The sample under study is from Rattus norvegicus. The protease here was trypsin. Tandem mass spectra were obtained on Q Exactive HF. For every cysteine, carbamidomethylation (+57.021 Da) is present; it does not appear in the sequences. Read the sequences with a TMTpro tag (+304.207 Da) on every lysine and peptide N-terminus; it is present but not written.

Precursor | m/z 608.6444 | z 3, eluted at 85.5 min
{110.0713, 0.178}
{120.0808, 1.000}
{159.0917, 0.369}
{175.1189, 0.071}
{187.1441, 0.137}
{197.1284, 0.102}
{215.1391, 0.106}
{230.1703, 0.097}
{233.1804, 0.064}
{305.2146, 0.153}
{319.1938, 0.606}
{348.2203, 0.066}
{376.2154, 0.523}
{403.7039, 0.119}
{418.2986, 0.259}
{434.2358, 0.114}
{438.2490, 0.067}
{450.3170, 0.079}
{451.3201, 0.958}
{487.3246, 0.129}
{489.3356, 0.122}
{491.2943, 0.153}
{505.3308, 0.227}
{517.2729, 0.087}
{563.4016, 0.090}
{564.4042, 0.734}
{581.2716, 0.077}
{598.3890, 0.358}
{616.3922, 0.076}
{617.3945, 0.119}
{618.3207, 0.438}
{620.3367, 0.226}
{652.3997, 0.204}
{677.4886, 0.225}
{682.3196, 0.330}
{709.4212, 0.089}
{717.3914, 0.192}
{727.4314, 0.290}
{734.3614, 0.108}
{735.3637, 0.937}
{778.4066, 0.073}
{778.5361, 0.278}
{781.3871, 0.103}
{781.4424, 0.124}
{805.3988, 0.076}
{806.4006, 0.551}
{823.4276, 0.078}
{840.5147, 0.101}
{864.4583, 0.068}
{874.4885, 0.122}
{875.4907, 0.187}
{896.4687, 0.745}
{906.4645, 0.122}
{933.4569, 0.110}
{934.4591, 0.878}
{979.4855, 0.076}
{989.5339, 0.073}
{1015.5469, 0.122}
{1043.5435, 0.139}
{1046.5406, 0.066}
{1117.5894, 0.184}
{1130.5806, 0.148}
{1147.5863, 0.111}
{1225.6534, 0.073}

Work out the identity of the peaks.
[(175.1189, "y1 +R"), (434.2358, "y4 +TAS"), (581.2716, "y5 +M[Oxidation]"), (682.3196, "y6 +T"), (781.3871, "y7 +V"), (418.2986, "b1 +L"), (505.3308, "b2 +S"), (652.3997, "b3 +F"), (781.4424, "b4 +E"), (896.4687, "b5 +D"), (1043.5435, "b6 +F"), (517.2729, "y5-64"), (618.3207, "y6-64"), (717.3914, "y7-64"), (864.4583, "y8-64"), (979.4855, "y9-64"), (487.3246, "b2-18"), (1225.6534, "b8-18"), (1015.5469, "a6"), (120.0808, "imm(F)"), (305.2146, "intact tag")]

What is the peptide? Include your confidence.
LSFEDFVTM[Oxidation]TASR (0.99)
Probable co-eluting peptide: WEDAQITLLK/3 at m/z 609.03, with y1 451.3201, y2 564.4042, b2 620.3367, y3 677.4886, b3 735.3637, y4 778.5361, b4 806.4006, b5 934.4591